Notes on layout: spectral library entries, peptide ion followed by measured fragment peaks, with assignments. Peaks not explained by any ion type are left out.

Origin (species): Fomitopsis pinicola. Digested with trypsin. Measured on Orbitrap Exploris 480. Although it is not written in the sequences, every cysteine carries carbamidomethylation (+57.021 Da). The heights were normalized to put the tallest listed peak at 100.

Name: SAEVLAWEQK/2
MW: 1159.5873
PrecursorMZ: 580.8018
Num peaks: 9
129.1022 100 y1-H2O
130.0867 16 y1-NH3
131.0817 64 a2
147.1123 29 y1
159.0766 57 b2
275.1718 23 y2
288.1190 41 b3
661.3339 29 y5
774.4108 29 y6
Reliability: 99%